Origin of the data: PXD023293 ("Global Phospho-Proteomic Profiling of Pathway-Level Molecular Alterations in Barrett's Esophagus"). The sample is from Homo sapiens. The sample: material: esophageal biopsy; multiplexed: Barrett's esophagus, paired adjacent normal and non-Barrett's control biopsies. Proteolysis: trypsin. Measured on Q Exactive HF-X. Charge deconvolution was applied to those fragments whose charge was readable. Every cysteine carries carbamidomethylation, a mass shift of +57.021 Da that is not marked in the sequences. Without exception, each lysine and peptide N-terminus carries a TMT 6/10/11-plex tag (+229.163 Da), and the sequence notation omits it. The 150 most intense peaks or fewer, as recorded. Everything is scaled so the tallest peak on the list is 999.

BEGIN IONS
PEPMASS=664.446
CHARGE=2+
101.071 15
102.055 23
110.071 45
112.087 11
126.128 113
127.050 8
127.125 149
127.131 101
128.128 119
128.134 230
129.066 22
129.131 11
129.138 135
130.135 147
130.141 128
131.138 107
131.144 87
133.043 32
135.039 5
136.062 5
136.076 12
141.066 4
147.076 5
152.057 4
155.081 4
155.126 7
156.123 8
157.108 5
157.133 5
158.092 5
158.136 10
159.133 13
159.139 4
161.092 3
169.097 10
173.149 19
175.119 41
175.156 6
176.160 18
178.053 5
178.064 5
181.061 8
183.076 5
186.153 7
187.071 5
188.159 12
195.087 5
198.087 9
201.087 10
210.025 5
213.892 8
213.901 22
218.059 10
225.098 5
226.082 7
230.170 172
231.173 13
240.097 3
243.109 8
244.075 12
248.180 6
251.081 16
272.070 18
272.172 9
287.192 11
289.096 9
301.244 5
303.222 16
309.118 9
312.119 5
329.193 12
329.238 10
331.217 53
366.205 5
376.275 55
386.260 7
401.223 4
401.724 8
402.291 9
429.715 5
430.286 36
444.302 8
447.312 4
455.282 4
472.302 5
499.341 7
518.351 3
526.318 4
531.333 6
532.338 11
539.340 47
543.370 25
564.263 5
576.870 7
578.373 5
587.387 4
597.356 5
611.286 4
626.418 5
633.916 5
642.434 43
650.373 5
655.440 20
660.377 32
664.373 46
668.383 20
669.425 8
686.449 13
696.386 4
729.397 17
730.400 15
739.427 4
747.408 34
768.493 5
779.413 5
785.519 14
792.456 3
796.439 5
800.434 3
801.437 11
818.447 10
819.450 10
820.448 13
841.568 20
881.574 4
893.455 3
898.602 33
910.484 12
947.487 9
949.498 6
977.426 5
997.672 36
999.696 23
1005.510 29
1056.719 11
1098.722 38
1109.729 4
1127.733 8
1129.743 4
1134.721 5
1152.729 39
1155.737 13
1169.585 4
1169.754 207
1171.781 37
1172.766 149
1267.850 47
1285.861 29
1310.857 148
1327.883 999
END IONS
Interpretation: TVIVKGPR
Match probability: 0.90
Modified residues: only the fixed ones
Formula: C55[13C]8H112N14[15N]2O14
Monoisotopic mass: 1326.8753 Da
Intensity explained: 62%
Protein's organism: Homo sapiens
Precursor neutral mass: 1326.877 Da
Peak labels: 112.087 [immonium R-17] | 126.128 [reporter ion] | 127.125 [reporter ion] | 127.131 [reporter ion] | 128.128 [reporter ion] | 128.134 [reporter ion] | 129.131 [reporter ion] | 129.138 [reporter ion] | 130.135 [reporter ion] | 130.141 [reporter ion] | 131.138 [reporter ion] | 131.144 [reporter ion] | 157.108 [y1-18] | 158.092 [y1-17] | 175.119 [y1] | 230.170 [tag ion] | 231.173 [tag ion iso1] | 272.172 [y2] | 303.222 [a1] | 329.193 [y3] | 331.217 [b1] | 402.291 [a2] | 430.286 [b2] | 499.341 [y7(2+)] | 543.370 [b3] | 642.434 [b4] | 655.440 [prec-18(2+)] | 669.425 [y4-17] | 686.449 [y4] | 768.493 [y5-17] | 785.519 [y5] | 881.574 [y6-17] | 898.602 [y6] | 997.672 [y7] | 999.696 [b5] | 1056.719 [b6] | 1327.883 [prec]